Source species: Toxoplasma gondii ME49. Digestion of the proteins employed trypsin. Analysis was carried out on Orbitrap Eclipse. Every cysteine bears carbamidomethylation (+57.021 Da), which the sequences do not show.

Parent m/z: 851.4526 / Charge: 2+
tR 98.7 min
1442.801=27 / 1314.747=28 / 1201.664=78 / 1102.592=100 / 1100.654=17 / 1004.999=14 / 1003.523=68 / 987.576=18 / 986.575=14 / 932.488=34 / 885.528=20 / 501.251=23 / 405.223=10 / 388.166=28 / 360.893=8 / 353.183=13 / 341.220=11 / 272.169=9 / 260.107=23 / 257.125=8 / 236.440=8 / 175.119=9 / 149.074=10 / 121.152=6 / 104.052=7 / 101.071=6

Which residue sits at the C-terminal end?
Arginine (R)

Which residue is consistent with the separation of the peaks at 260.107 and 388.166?
The distance between the peaks is 128.059, which fits the residue mass of glutamine (Q), 128.059.

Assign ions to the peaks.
{"175.119": "y1", "932.488": "y7", "1003.523": "y8", "1102.592": "y9", "1201.664": "y10", "1314.747": "y11", "1442.801": "y12", "260.107": "b2", "388.166": "b3", "501.251": "b4", "257.125": "int(QQ)", "341.220": "int(QLV)", "101.071": "Imm-Q", "104.052": "Imm-M"}

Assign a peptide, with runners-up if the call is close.
MQQLVVASELELWR (secure)

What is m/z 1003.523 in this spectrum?
Identity of m/z 1003.523: y8 - the last 8 residues (ASELELWR), charge 1+.

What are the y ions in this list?
y1, y7, y8, y9, y10, y11 and y12.

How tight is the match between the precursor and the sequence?
The theoretical m/z is 851.4533, which gives an error of -0.8 ppm.

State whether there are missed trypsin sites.
The peptide contains none.